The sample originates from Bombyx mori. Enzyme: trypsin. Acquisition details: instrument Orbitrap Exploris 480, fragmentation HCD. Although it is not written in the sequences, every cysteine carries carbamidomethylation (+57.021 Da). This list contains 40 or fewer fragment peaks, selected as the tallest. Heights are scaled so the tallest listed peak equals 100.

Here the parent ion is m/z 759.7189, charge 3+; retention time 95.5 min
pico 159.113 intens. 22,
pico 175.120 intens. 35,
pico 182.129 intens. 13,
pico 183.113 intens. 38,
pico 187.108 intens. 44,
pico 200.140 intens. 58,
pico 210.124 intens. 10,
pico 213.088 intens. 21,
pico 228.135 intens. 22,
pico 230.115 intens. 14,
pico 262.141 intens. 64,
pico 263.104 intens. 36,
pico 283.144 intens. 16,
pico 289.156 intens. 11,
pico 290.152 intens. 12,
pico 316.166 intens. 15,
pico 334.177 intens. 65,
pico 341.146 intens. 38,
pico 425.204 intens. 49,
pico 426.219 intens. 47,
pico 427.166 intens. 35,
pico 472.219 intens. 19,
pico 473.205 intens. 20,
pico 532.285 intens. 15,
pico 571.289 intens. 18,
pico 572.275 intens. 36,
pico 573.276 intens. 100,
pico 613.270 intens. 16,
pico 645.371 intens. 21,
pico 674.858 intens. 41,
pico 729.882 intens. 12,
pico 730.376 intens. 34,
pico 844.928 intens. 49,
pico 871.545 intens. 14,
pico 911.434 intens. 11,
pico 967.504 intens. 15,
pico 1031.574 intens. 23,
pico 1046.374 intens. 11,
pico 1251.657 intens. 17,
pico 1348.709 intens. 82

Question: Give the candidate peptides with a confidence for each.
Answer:
- QVFDVPDQPGYCLLLNKDR [0.99]

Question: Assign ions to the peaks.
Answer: y1 (175.12); a2 (200.14); b2-H2O (210.12); internal PD (213.09); b2 (228.14); internal FD (263.10); internal PDQ (341.15); b4-H2O (472.22); b4-NH3 (473.21); y4 (532.29); b5-H2O (571.29); b5-NH3 (572.28); y5 (645.37); y11²⁺ (674.86); y12-H2O²⁺ (729.88); y12-NH3²⁺ (730.38); y14²⁺ (844.93); y7 (871.55); b8-H2O (911.43); y8 (1031.57); y10 (1251.66); y11 (1348.71)

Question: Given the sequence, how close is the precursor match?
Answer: By calculation the m/z is 759.7159, which means an error of +3.9 ppm.

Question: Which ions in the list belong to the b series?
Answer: b2.

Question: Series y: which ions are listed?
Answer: y1, y4, y5, y7, y8, y10, y11 and y14.

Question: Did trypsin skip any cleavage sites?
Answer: Cleavage was missed after K17, for a total of 1.